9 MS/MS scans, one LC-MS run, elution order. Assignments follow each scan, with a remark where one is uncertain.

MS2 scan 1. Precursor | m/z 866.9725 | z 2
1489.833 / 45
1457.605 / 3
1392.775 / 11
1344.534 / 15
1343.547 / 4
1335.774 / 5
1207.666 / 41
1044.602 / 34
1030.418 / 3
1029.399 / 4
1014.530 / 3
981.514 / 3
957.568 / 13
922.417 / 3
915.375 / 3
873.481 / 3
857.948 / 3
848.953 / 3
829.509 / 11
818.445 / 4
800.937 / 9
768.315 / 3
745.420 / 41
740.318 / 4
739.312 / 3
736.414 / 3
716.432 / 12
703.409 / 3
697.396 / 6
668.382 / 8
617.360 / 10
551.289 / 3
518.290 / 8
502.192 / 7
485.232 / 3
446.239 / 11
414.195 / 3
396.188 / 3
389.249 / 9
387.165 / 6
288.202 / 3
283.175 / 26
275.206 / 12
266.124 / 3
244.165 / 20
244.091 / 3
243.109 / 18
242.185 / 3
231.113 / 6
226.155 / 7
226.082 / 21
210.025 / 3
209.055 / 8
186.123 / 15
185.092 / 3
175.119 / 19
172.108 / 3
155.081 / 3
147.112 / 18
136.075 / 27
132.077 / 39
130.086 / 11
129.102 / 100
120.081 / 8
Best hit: NQPGKYSQLVVETIR isolated at M+1
P(correct): 90%
From protein: Histone H1.10 (H1-10, Q92522)
Fragment assignments: {"Y immonium": 136.075, "int(PG)": 155.081, "y1": 175.119, "int(GK)": 186.123, "b2-NH3": 226.082, "b2": 243.109, "int(PGK)": 283.175, "y2": 288.202, "y3": 389.249, "int(PGKY)": 446.239, "y4": 518.290, "y5": 617.360, "y11(2+)": 668.382, "y6": 716.432, "y13-H2O(2+)": 736.414, "y13(2+)": 745.420, "y14-NH3(2+)": 800.937, "y7": 829.509, "precursor-NH3(2+)": 857.948, "y8": 957.568, "y9": 1044.602, "y10": 1207.666, "y11": 1335.774, "y12": 1392.775, "y13": 1489.833}

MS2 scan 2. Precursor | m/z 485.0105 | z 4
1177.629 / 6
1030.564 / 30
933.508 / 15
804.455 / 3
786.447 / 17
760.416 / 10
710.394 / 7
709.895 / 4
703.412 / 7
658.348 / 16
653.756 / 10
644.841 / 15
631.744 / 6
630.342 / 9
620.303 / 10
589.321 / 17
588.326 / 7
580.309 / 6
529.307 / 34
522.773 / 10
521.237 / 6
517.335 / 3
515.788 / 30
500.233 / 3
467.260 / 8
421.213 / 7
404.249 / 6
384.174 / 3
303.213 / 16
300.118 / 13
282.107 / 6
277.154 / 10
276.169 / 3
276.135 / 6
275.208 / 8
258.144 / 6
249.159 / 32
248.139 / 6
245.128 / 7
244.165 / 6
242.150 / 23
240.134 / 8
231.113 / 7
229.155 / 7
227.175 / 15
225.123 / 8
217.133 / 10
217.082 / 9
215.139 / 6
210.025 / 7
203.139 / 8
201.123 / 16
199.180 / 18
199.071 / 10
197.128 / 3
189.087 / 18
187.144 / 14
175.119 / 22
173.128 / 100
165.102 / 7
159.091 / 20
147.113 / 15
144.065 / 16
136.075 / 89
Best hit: SLDTTLQFPFKEPEKR isolated at M+1
P(correct): 90%
From protein: Proto-oncogene vav (VAV1, P15498)
Fragment assignments: {"a2": 173.128, "y1": 175.119, "int(TL-CO)": 187.144, "int(DT-CO)": 189.087, "int(TL-H2O)": 197.128, "int(DT-H2O)": 199.071, "b2": 201.123, "int(TL)": 215.139, "int(DT)": 217.082, "int(FP-CO)": 217.133, "int(KE-H2O)": 240.134, "int(LQ)": 242.150, "int(FP)": 245.128, "int(QF-CO)": 248.139, "int(KE)": 258.144, "int(QF)": 276.135, "int(FK)": 276.169, "y2": 303.213, "y7(2+)": 467.260, "b5-H2O": 500.233, "y8(2+)": 515.788, "y4": 529.307, "y9-H2O(2+)": 580.309, "y9(2+)": 589.321, "y10-NH3(2+)": 644.841, "y5": 658.348, "y11(2+)": 709.895, "y11(2+) isotope": 710.394, "y12(2+)": 760.416, "y6": 786.447, "y7": 933.508, "y8": 1030.564, "y9": 1177.629}

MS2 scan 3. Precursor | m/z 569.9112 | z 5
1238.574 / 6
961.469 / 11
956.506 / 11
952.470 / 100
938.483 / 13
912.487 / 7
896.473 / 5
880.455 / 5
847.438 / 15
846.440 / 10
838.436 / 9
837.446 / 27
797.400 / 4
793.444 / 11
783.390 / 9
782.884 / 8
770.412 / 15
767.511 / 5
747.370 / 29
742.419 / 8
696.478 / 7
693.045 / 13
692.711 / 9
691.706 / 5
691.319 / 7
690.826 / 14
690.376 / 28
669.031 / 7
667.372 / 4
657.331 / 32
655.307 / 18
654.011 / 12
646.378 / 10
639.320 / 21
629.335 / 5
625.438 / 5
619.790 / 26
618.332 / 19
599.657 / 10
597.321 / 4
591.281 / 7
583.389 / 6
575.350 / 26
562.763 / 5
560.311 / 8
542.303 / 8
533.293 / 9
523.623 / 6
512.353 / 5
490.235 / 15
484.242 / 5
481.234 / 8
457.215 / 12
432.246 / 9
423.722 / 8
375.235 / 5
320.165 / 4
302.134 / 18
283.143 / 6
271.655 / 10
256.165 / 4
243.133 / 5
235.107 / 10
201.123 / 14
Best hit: ERNGLSLAALKKALAAGGYDVEKNNSR
P(correct): 99%
From protein: Histone H1.5 (H1-5, P16401)
Fragment assignments: {"int(LAA)": 256.165, "b6-H2O(2+)": 320.165, "y7(2+)": 423.722, "b4": 457.215, "y8(2+)": 481.234, "y4": 490.235, "y9(2+)": 562.763, "y10(2+)": 591.281, "y5": 618.332, "y11(2+)": 619.790, "a6": 629.335, "b6-H2O": 639.320, "y12(2+)": 655.307, "b6": 657.331, "b20(3+)": 667.372, "y19(3+)": 669.031, "y13(2+)": 690.826, "y20(3+)": 692.711, "y20(3+) isotope": 693.045, "a7": 742.419, "y6": 747.370, "b7": 770.412, "y15(2+)": 782.884, "y15(2+) isotope": 783.390, "y7": 846.440, "b9": 912.487, "y8": 961.469, "y11": 1238.574}

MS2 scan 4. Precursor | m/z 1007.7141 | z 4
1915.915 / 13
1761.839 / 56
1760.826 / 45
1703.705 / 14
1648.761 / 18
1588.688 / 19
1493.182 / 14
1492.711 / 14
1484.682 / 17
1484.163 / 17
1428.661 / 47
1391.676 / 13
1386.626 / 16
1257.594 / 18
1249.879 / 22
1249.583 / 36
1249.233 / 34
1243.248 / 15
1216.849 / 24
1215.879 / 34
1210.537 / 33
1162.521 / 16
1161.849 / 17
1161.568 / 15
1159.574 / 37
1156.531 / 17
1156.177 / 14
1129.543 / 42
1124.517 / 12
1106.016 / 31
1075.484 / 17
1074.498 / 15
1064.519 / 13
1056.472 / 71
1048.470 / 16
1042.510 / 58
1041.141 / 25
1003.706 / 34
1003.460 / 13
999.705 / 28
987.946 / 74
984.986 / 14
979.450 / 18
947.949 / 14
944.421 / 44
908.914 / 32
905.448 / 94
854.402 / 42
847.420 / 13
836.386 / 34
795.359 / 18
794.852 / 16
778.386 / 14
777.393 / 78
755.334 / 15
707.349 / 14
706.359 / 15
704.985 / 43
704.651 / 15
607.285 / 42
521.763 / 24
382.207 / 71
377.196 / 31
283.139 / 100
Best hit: NPAVYNFTHQGAGLNMTVHSALDSDEQSHQAVTEAMR isolated at M+1
P(correct): 75%
Other possibilities: NPAVYNFTHQGAGLN[Deamidated]MTVHSALDSDEQSHQAVTEAMR, probability 5%; something else, probability 20%
Fragment assignments (first sequence): {"b3": 283.139, "y3": 377.196, "b4": 382.207, "y9(2+)": 521.763, "y5": 607.285, "y19(3+)": 704.651, "y19(3+) isotope": 704.985, "y6": 706.359, "y7": 777.393, "y14(2+)": 794.852, "y14(2+) isotope": 795.359, "y8": 905.448, "b17(2+)": 908.914, "y17(2+)": 944.421, "y18-NH3(2+)": 979.450, "y18(2+)": 987.946, "y9": 1042.510, "y19(2+)": 1056.472, "y30(3+)": 1074.498, "b21(2+)": 1106.016, "y10": 1129.543, "y21(2+)": 1156.531, "y33(3+)": 1215.879, "y11": 1257.594, "y12": 1386.626, "b28-H2O(2+)": 1484.163, "b28-NH3(2+)": 1484.682, "b28(2+)": 1493.182, "y14": 1588.688, "y15": 1703.705, "b18": 1915.915}

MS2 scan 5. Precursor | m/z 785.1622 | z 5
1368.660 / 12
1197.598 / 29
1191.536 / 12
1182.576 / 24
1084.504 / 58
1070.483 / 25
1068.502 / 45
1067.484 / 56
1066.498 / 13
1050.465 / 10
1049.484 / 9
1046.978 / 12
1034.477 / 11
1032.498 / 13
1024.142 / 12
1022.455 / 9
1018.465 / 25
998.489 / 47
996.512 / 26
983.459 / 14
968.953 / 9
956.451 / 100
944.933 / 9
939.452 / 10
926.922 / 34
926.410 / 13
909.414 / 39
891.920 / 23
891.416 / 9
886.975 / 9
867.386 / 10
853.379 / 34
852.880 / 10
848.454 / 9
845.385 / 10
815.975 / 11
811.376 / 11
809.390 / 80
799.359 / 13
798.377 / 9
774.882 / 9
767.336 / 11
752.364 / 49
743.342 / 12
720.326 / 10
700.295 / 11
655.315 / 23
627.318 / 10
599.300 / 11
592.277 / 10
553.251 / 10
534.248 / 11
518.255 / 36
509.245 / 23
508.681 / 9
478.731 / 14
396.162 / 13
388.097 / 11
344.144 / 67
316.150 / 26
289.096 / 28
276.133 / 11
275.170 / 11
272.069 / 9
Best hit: DDILN[Deamidated]GSHPVSFDKAC[Carbamidomethyl]EFAGFQC[Carbamidomethyl]QIQFGPHNEQK
P(correct): 75%
Other possibilities: DDILNGSHPVSFDKAC[Carbamidomethyl]EFAGFQC[Carbamidomethyl]QIQFGPHNEQK isolated at M+1, probability 15%
From protein: Talin-1 (TLN1, Q9Y490)
Fragment assignments (first sequence): {"y2": 275.170, "int(FQ)": 276.133, "int(QC[Carbamidomethyl])": 289.096, "a3": 316.150, "b3": 344.144, "y8(2+)": 478.731, "y4": 518.255, "y9-NH3(2+)": 534.248, "y10(2+)": 599.300, "y5": 655.315, "y12(2+)": 743.342, "y6": 752.364, "y13-H2O(2+)": 798.377, "y20(3+)": 799.359, "y7": 809.390, "b8": 853.379, "y15(2+)": 909.414, "y16(2+)": 944.933, "y8": 956.451, "y17(2+)": 1018.465, "b10": 1049.484, "y9-H2O": 1066.498, "y9-NH3": 1067.484, "y9": 1084.504, "y10": 1197.598}

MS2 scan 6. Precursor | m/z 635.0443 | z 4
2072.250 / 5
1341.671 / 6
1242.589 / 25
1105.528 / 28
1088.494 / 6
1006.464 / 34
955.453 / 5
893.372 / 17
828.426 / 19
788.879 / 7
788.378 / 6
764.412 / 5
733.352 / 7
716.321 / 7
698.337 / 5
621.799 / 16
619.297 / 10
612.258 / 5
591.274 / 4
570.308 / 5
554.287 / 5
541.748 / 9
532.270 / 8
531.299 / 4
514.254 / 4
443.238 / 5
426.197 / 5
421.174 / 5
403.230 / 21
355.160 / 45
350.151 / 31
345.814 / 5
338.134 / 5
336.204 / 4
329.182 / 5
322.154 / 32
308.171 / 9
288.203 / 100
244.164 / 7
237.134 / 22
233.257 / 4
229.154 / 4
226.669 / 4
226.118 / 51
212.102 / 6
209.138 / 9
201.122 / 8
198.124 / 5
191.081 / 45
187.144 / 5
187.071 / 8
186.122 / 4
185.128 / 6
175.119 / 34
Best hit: YWPQEAGEYAVHVLC[Carbamidomethyl]NSEDIR isolated at M+1
P(correct): 90%
From protein: Filamin-A (FLNA, P21333)
Fragment assignments: {"y1": 175.119, "int(GE)": 187.071, "int(PQ-CO)": 198.124, "int(VH-CO)": 209.138, "int(PQ)": 226.118, "int(VH)": 237.134, "y2": 288.203, "int(AVH)": 308.171, "a2": 322.154, "int(VHV)": 336.204, "b2": 350.151, "int(PQE)": 355.160, "y3": 403.230, "int(AGEY)": 421.174, "int(PQEA)": 426.197, "y4-H2O": 514.254, "y4": 532.270, "int(PQEAGE)": 612.258, "y5": 619.297, "y10(2+)": 621.799, "y12-NH3(2+)": 698.337, "b12(2+)": 716.321, "y6": 733.352, "y13(2+)": 788.378, "y13(2+) isotope": 788.879, "y7": 893.372, "y8": 1006.464, "y9-NH3": 1088.494, "y9": 1105.528, "y10": 1242.589, "y11": 1341.671}

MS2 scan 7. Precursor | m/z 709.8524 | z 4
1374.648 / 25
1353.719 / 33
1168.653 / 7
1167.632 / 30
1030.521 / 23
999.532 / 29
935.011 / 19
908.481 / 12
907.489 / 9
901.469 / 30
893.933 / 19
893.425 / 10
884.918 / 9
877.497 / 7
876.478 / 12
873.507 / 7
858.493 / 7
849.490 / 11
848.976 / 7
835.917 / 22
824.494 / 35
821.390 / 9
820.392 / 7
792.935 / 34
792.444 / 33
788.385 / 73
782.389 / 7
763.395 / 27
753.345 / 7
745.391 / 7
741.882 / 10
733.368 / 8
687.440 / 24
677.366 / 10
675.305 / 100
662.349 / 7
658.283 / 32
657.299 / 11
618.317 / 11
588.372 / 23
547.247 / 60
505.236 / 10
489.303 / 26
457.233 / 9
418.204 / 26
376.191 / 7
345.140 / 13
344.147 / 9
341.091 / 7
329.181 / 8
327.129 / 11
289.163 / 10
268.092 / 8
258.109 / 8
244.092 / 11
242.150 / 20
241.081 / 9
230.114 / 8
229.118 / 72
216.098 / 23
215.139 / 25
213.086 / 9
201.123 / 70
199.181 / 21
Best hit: LTKDFSALESQLQDTQELLQEENR isolated at M+1
P(correct): 60%
Other possibilities: LTKDFSALESQ[Deamidated]LQDTQELLQEENR, probability 15%; LTKDFSALESQLQ[Deamidated]DTQELLQEENR, probability 15%
From protein: Myosin-9 (MYH9, P35579)
Fragment assignments (first sequence): {"b2": 215.139, "y2": 289.163, "int(ESQ-H2O)": 327.129, "int(SQL)": 329.181, "int(ESQ)": 345.140, "y3": 418.204, "y4": 547.247, "y5-H2O": 657.299, "y5-NH3": 658.283, "y5": 675.305, "b7-H2O": 745.391, "b7": 763.395, "y6": 788.385, "b8": 876.478, "y7": 901.469, "y8": 1030.521, "y11": 1374.648}

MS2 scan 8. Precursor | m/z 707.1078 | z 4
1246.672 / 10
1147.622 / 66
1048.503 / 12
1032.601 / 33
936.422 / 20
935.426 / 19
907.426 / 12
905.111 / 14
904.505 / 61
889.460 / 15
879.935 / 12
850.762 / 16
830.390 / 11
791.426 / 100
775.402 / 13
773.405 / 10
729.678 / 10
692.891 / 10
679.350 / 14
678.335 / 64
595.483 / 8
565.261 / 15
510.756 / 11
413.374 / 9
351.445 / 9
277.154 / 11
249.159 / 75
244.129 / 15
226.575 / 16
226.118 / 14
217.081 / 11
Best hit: LYDTDRNGILDSSEVDKIILQMMR
P(correct): 90%
From protein: Diacylglycerol kinase alpha (DGKA, P23743)
Fragment assignments: {"int(DT)": 217.081, "int(DK)": 244.129, "a2": 249.159, "b2": 277.154, "y4": 565.261, "y5": 678.335, "y13(2+)": 775.402, "y6": 791.426, "y15(2+)": 889.460, "y7": 904.505, "a8": 907.426, "b8": 935.426, "b8 isotope": 936.422, "y8": 1032.601, "b9": 1048.503, "y9": 1147.622}

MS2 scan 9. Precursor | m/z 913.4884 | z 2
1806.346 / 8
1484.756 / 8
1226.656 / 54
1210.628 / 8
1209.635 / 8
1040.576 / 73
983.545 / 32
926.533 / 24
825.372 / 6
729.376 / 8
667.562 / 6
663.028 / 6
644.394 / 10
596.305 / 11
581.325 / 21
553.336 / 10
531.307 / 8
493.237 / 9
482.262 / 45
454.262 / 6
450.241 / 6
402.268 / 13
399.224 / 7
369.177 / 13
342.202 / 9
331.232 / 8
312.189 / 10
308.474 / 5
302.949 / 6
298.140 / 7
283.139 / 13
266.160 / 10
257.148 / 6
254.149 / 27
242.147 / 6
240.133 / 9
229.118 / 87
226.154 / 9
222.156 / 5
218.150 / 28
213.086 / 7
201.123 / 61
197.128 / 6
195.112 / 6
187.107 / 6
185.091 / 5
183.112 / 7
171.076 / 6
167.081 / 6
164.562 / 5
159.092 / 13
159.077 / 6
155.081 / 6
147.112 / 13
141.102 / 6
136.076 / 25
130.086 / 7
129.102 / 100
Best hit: DLLGTVWGGPANLEAIAK isolated at M+1
P(correct): 90%
From protein: Ethylmalonyl-CoA decarboxylase (ECHDC1, Q9NTX5)
Fragment assignments: {"y1-H2O": 129.102, "y1-NH3": 130.086, "y1": 147.112, "int(GP)": 155.081, "int(GT)": 159.077, "W immonium": 159.092, "a2": 201.123, "y2": 218.150, "b2": 229.118, "int(PAN)": 283.139, "y3": 331.232, "b3": 342.202, "b4": 399.224, "y4": 402.268, "b5-H2O": 482.262, "y5": 531.307, "b6-H2O": 581.325, "int(PANLEA)": 596.305, "y6": 644.394, "y9": 926.533, "y10": 983.545, "y11": 1040.576, "y12-NH3": 1209.635, "y12": 1226.656}

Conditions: Sample origin: Homo sapiens. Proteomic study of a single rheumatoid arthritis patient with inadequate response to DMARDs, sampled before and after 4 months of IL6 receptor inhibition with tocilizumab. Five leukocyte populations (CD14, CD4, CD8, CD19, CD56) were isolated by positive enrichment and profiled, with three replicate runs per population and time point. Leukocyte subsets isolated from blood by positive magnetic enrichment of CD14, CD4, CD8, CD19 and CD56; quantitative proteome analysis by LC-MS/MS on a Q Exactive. The sample: clinical group: rheumatoid arthritis; material: CD4+ T cells; method: LC-MS/MS Q Exactive. Enzyme: trypsin. How were the ions fragmented? By HCD.